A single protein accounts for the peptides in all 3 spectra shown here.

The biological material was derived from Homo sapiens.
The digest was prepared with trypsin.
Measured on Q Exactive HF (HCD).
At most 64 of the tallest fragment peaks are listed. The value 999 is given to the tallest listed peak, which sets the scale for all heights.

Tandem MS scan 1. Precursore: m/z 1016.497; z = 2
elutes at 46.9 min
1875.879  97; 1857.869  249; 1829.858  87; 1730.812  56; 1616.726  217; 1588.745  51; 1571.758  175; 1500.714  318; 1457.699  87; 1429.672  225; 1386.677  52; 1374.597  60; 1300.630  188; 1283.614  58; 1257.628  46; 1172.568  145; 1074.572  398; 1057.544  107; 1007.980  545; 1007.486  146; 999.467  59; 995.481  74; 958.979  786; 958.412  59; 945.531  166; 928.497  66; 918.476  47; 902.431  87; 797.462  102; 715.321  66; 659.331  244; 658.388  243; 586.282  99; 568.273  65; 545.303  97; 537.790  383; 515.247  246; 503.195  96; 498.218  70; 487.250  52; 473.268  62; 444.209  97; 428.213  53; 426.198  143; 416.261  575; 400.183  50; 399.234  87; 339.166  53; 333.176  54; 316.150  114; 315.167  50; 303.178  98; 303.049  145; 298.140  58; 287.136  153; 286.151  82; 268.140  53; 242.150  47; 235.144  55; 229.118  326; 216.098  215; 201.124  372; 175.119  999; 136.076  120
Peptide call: DLSQAAEQDEMRLELQR 0.99
Fragment matches: 175.119 -> y1; 958.979 -> y16 2+; 416.261 -> y3; 1007.980 -> parent-NH3 2+; 1074.572 -> y8; 537.790 -> y8 2+; 201.124 -> a2; 229.118 -> b2; 1500.714 -> y12-NH3; 1857.869 -> b16; 515.247 -> b5; 659.331 -> y10 2+; 658.388 -> y5; 1429.672 -> y11-NH3; 1616.726 -> b14; 216.098 -> internal SQ; 1300.630 -> y10-NH3; 1571.758 -> y13-NH3; 945.531 -> y7; 287.136 -> internal SQA; 1007.486 -> parent-H2O 2+; 1172.568 -> y9-NH3; 426.198 -> b4-H2O; 316.150 -> b3; 1057.544 -> y8-NH3; 797.462 -> y6-NH3; 586.282 -> b6; 303.178 -> y2; 444.209 -> b4; 545.303 -> y4; 399.234 -> y3-NH3; 902.431 -> y15 2+; 1829.858 -> a16; 286.151 -> y2-NH3; 498.218 -> b5-NH3; 928.497 -> y7-NH3; 715.321 -> b7; 568.273 -> b6-H2O; 1374.597 -> b12; 958.412 -> b9; 298.140 -> b3-H2O; 487.250 -> a5; 400.183 -> internal QAAE; 242.150 -> internal LQ

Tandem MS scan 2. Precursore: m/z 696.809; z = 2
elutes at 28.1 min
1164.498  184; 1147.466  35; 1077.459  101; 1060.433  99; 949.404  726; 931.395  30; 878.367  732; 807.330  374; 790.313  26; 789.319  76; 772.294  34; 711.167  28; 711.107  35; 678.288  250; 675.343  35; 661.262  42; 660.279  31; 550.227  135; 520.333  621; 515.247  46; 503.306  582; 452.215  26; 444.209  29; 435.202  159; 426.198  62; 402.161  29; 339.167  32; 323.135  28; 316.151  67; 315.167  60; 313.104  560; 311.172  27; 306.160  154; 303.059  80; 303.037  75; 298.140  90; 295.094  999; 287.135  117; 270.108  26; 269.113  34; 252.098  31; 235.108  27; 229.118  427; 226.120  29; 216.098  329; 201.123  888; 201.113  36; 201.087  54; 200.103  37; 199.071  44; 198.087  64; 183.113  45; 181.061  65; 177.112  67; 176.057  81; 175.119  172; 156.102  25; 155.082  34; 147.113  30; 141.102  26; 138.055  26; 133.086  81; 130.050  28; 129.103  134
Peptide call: DLSQAAEQDEMR 0.99
Fragment matches: 201.123 -> a2; 878.367 -> y7; 949.404 -> y8; 229.118 -> b2; 807.330 -> y6; 216.098 -> internal SQ; 678.288 -> y5; 1164.498 -> y10; 175.119 -> y1; 435.202 -> y3; 306.160 -> y2; 550.227 -> y4; 287.135 -> internal SQA; 1077.459 -> y9; 1060.433 -> y9-NH3; 298.140 -> b3-H2O; 789.319 -> y6-H2O; 316.151 -> b3; 198.087 -> internal SQ-H2O; 426.198 -> b4-H2O; 201.087 -> internal AE; 515.247 -> b5; 661.262 -> y5-NH3; 200.103 -> internal QA; 1147.466 -> y10-NH3; 660.279 -> y5-H2O; 931.395 -> y8-H2O; 444.209 -> b4

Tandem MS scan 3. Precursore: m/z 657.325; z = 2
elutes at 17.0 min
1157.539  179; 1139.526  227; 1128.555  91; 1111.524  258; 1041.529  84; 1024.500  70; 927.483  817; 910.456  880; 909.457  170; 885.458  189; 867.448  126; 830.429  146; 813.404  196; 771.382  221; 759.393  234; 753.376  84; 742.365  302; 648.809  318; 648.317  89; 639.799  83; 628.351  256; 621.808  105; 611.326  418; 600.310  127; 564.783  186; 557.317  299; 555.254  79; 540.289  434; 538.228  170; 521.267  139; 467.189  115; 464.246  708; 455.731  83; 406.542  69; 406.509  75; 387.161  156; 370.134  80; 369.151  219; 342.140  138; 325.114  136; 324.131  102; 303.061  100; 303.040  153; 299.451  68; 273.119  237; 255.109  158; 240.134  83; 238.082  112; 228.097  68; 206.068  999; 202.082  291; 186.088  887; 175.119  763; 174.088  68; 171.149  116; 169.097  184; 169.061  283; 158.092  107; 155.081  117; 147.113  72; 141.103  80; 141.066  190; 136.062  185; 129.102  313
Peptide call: ANSNPAMAPRER 0.99
Fragment matches: 186.088 -> b2; 910.456 -> y8-NH3; 927.483 -> y8; 175.119 -> y1; 464.246 -> y8 2+; 540.289 -> y4-NH3; 611.326 -> y5-NH3; 648.809 -> parent-NH3 2+; 742.365 -> y6-NH3; 557.317 -> y4; 202.082 -> internal NS; 169.061 -> b2-NH3; 1111.524 -> y10-NH3; 628.351 -> y5; 273.119 -> b3; 759.393 -> y6; 1139.526 -> b11; 369.151 -> b4-H2O; 813.404 -> y7-NH3; 564.783 -> y10 2+; 169.097 -> internal PA; 538.228 -> b6-NH3; 255.109 -> b3-H2O; 387.161 -> b4; 830.429 -> y7; 521.267 -> y9 2+; 467.189 -> b5-NH3; 158.092 -> a2; 621.808 -> y11 2+; 1128.555 -> y10; 648.317 -> parent-H2O 2+; 1041.529 -> y9; 455.731 -> y8-NH3 2+; 370.134 -> b4-NH3; 141.103 -> internal PA-CO; 555.254 -> b6; 1024.500 -> y9-NH3; 174.088 -> internal NS-CO

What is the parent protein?
Somatostatin (SST, P61278).

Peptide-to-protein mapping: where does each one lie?
DLSQAAEQDEMR (72-83), DLSQAAEQDEMRLELQR (72-88), ANSNPAMAPRER (90-101).

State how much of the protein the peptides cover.
covered=29; length=116 residues; coverage=25%